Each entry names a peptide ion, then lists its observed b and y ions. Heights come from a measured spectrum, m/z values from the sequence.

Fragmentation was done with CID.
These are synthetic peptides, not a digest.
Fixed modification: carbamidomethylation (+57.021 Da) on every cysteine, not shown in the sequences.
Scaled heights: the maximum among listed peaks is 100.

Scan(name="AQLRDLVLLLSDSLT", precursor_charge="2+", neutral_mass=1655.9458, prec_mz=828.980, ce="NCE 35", peak_mz=[1457.857, 1424.811, 1337.779, 1222.752, 1135.720, 1073.645, 1022.636, 960.561, 909.552, 861.493, 796.468, 793.462, 769.451, 748.409, 729.432, 712.909, 697.399, 669.393, 635.325, 584.315, 568.364, 522.241, 511.821, 469.288, 455.279, 435.209, 398.737, 320.182, 313.187, 233.150], relInt=[1, 7, 8, 10, 72, 1, 69, 5, 36, 23, 56, 31, 100, 21, 20, 69, 33, 16, 34, 14, 17, 14, 15, 2, 7, 2, 2, 1, 2, 1], ann=["y13", "b13", "b12", "b11", "b10", "y10", "b9", "y9", "b8", "y8", "b7", "y14 2+", "b14 2+", "y7", "y13 2+", "b13 2+", "b6", "b12 2+", "y6", "b5", "b10 2+", "y5", "b9 2+", "b4", "b8 2+", "y4", "b7 2+", "y3", "b3", "y2"])

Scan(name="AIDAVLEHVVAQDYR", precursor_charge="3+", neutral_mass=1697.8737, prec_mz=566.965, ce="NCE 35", peak_mz=[1361.706, 1229.627, 1118.620, 1116.543, 1047.583, 987.501, 948.515, 850.442, 849.446, 814.426, 762.888, 757.884, 751.373, 712.388, 700.370, 681.357, 664.852, 652.305, 623.843, 615.317, 583.345, 581.268, 559.814, 558.775, 524.295, 494.254, 474.761, 470.261, 453.209, 425.725, 425.227, 376.190, 371.193, 338.182, 326.656, 300.155, 291.138, 227.108, 185.128, 175.119], relInt=[1, 1, 1, 1, 3, 1, 10, 1, 2, 1, 1, 100, 3, 1, 9, 1, 7, 23, 3, 12, 2, 8, 1, 3, 14, 2, 5, 4, 3, 3, 3, 2, 2, 6, 3, 2, 1, 1, 3, 1], ann=["b13", "y10", "b11", "y9", "b10", "y8", "b9", "y7", "b8", "y14 2+", "b14 2+", "y13 2+", "y6", "b7", "y12 2+", "b13 2+", "y11 2+", "y5", "b12 2+", "y10 2+", "b6", "y4", "b11 2+", "y9 2+", "b10 2+", "y8 2+", "b9 2+", "b5", "y3", "y7 2+", "b8 2+", "y6 2+", "b4", "y2", "y5 2+", "b3", "y4 2+", "y3 2+", "b2", "y1"])

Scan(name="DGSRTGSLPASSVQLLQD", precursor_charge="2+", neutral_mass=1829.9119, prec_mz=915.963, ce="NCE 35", peak_mz=[1571.839, 1569.823, 1456.739, 1415.738, 1343.655, 1314.690, 1257.668, 1215.596, 1170.636, 1116.528, 1057.552, 1029.496, 960.500, 942.464, 889.463, 871.427, 858.450, 849.444, 829.939, 802.430, 786.423, 785.415, 774.374, 728.873, 715.398, 672.331, 661.290, 616.330, 574.258, 558.768, 517.237, 515.252, 488.271, 436.217, 416.189, 375.187, 262.103], relInt=[2, 27, 21, 2, 18, 3, 1, 26, 6, 7, 79, 12, 1, 15, 7, 3, 4, 20, 2, 3, 4, 27, 100, 25, 5, 5, 7, 10, 2, 1, 2, 1, 4, 1, 2, 6, 2], ann=["y15", "b16", "b15", "y14", "b14", "y13", "y12", "b13", "y11", "b12", "y10", "b11", "y9", "b10", "y8", "b9", "y17 2+", "b17 2+", "y16 2+", "y7", "y15 2+", "b16 2+", "b8", "b15 2+", "y6", "b14 2+", "b7", "y5", "b6", "b12 2+", "b5", "b11 2+", "y4", "b9 2+", "b4", "y3", "y2"])

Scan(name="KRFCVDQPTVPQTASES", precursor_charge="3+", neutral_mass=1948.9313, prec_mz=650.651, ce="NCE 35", peak_mz=[1259.575, 1231.625, 1144.548, 1132.557, 1016.490, 934.456, 922.952, 919.437, 911.425, 858.430, 818.389, 814.914, 806.398, 779.396, 728.872, 719.321, 691.371, 664.843, 622.268, 616.316, 566.782, 516.258, 494.209, 467.732, 432.272, 403.703, 393.162, 346.189, 322.124, 296.655, 285.203, 235.092], relInt=[1, 1, 2, 1, 4, 2, 34, 1, 3, 38, 3, 82, 10, 13, 19, 50, 1, 1, 3, 100, 28, 1, 4, 14, 1, 10, 1, 1, 5, 1, 1, 2], ann=["y12", "b10", "y11", "b9", "y10", "b7", "b16 2+", "y9", "y16 2+", "b15 2+", "y8", "b14 2+", "b6", "b13 2+", "b12 2+", "y7", "b5", "b11 2+", "y6", "b10 2+", "b9 2+", "b8 2+", "y5", "b7 2+", "b3", "b6 2+", "y4", "b5 2+", "y3", "b4 2+", "b2", "y2"])

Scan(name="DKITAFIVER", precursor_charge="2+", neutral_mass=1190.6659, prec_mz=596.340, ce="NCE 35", peak_mz=[1017.562, 948.551, 888.519, 835.467, 789.451, 734.420, 676.366, 663.382, 538.827, 529.298, 516.314, 509.284, 458.261, 418.237, 403.230, 395.229, 357.213, 332.195, 304.162, 265.153, 244.129, 175.119], relInt=[5, 55, 3, 100, 6, 26, 7, 29, 42, 16, 12, 1, 7, 1, 8, 1, 24, 1, 3, 1, 14, 2], ann=["b9", "y8", "b8", "y7", "b7", "y6", "b6", "y5", "y9 2+", "b5", "y4", "b9 2+", "b4", "y7 2+", "y3", "b7 2+", "b3", "y5 2+", "y2", "b5 2+", "b2", "y1"])

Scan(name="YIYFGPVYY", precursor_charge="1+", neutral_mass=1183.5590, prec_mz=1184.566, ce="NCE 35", peak_mz=[1021.503, 1003.492, 908.419, 840.429, 745.356, 741.361, 644.308, 598.287, 587.286, 541.266, 444.213, 440.218, 345.145], relInt=[1, 100, 44, 57, 35, 4, 6, 29, 3, 29, 1, 3, 4], ann=["y8", "b8", "y7", "b7", "y6", "b6", "b5", "y5", "b4", "y4", "y3", "b3", "y2"])

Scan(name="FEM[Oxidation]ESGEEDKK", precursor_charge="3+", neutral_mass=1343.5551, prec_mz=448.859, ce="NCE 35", peak_mz=[1070.362, 955.335, 921.416, 826.292, 792.373, 705.341, 697.250, 648.320, 640.228, 599.732, 599.251, 553.196, 534.729, 519.277, 461.212, 396.690, 390.235, 353.174, 324.664, 277.118, 275.208, 260.142, 195.621, 147.113, 138.108], relInt=[5, 1, 1, 10, 3, 5, 8, 4, 8, 32, 32, 13, 100, 15, 2, 15, 7, 6, 1, 24, 35, 3, 2, 4, 3], ann=["b9", "b8", "y8", "b7", "y7", "y6", "b6", "y5", "b5", "b10 2+", "y10 2+", "b4", "y9 2+", "y4", "y8 2+", "y7 2+", "y3", "y6 2+", "y5 2+", "b2", "y2", "y4 2+", "y3 2+", "y1", "y2 2+"])

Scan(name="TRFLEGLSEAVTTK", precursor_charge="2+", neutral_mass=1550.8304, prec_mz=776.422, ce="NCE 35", peak_mz=[1405.732, 1304.684, 1294.689, 1203.637, 1147.620, 1104.568, 1034.536, 1033.531, 905.494, 904.489, 848.472, 817.457, 735.388, 725.899, 704.373, 703.370, 652.846, 648.356, 647.351, 602.322, 574.314, 552.788, 519.314, 518.309, 517.269, 453.251, 448.277, 424.740, 409.232, 405.224, 368.198, 349.208, 258.156, 248.160], relInt=[35, 42, 22, 100, 12, 60, 41, 69, 57, 23, 12, 46, 55, 43, 27, 41, 20, 45, 82, 21, 12, 16, 53, 21, 21, 6, 25, 8, 8, 8, 5, 47, 9, 14], ann=["b13", "b12", "y12", "b11", "y11", "b10", "y10", "b9", "y9", "b8", "y8", "b7", "y7", "y13 2+", "b6", "b13 2+", "b12 2+", "y6", "b5", "b11 2+", "y11 2+", "b10 2+", "y5", "b4", "b9 2+", "y9 2+", "y4", "y8 2+", "b7 2+", "b3", "y7 2+", "y3", "b2", "y2"])

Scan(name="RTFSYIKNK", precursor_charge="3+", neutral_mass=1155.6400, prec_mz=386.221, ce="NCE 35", peak_mz=[1010.542, 899.499, 896.499, 768.404, 752.430, 665.398, 655.320, 505.775, 502.335, 500.777, 492.257, 450.253, 448.753, 405.224, 389.251, 384.706, 376.719, 333.203, 328.164, 261.156, 258.156, 251.671, 246.632, 203.116, 195.129, 147.113, 131.081], relInt=[1, 1, 6, 25, 4, 16, 77, 26, 75, 3, 100, 2, 5, 36, 4, 1, 15, 30, 1, 38, 8, 26, 2, 1, 1, 9, 1], ann=["b8", "y7", "b7", "b6", "y6", "y5", "b5", "b8 2+", "y4", "y8 2+", "b4", "y7 2+", "b7 2+", "b3", "y3", "b6 2+", "y6 2+", "y5 2+", "b5 2+", "y2", "b2", "y4 2+", "b4 2+", "b3 2+", "y3 2+", "y1", "y2 2+"])

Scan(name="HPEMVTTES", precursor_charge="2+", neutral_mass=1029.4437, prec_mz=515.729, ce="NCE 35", peak_mz=[925.408, 893.392, 796.366, 796.339, 695.318, 667.297, 594.270, 536.256, 495.202, 463.208, 437.188, 398.687, 364.162, 348.163, 336.140, 248.105, 235.119, 235.092], relInt=[27, 1, 29, 29, 29, 1, 43, 4, 5, 100, 29, 4, 1, 1, 10, 1, 8, 8], ann=["b8", "y8", "b7", "y7", "b6", "y6", "b5", "y5", "b4", "b8 2+", "y4", "b7 2+", "b3", "b6 2+", "y3", "b4 2+", "b2", "y2"])

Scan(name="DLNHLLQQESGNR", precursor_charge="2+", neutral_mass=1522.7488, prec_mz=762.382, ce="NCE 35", peak_mz=[1349.644, 1295.645, 1235.601, 1181.602, 1178.580, 1091.548, 1044.543, 962.505, 931.459, 834.447, 818.375, 706.388, 704.868, 690.317, 675.326, 648.326, 618.304, 593.304, 591.305, 562.258, 546.278, 480.220, 466.233, 433.215, 409.691, 346.183, 343.161, 289.162, 229.118], relInt=[3, 2, 1, 10, 4, 16, 48, 8, 100, 17, 48, 36, 32, 31, 1, 30, 1, 46, 26, 16, 1, 24, 1, 24, 1, 6, 1, 1, 1], ann=["b12", "y11", "b11", "y10", "b10", "b9", "y9", "b8", "y8", "b7", "y7", "b6", "y12 2+", "y6", "b12 2+", "y11 2+", "b11 2+", "b5", "y10 2+", "y5", "b9 2+", "b4", "y8 2+", "y4", "y7 2+", "y3", "b3", "y2", "b2"])

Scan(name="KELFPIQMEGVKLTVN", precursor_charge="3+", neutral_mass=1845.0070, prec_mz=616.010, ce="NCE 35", peak_mz=[1272.666, 1231.672, 1173.597, 1118.587, 1116.576, 990.529, 987.533, 859.488, 859.463, 856.493, 807.950, 794.942, 757.426, 738.400, 730.446, 728.434, 700.884, 673.424, 664.866, 636.836, 616.339, 615.350, 587.302, 574.356, 559.797, 558.792, 518.297, 495.768, 494.270, 446.261, 430.248, 428.750, 371.229, 365.727, 364.721, 337.216, 333.177, 308.179, 258.145, 232.129, 186.118], relInt=[3, 1, 1, 1, 1, 13, 5, 21, 21, 26, 100, 2, 13, 6, 53, 13, 17, 13, 18, 11, 1, 1, 17, 27, 17, 64, 38, 18, 9, 8, 3, 12, 5, 1, 2, 1, 3, 3, 1, 8, 1], ann=["b11", "y11", "b10", "y10", "b9", "y9", "b8", "y8", "y15 2+", "b7", "b14 2+", "y14 2+", "b13 2+", "y13 2+", "y7", "b6", "b12 2+", "y6", "y12 2+", "b11 2+", "y11 2+", "b5", "b10 2+", "y5", "y10 2+", "b9 2+", "b4", "y9 2+", "b8 2+", "y4", "y8 2+", "b7 2+", "b3", "y7 2+", "b6 2+", "y6 2+", "y3", "b5 2+", "b2", "y2", "b3 2+"])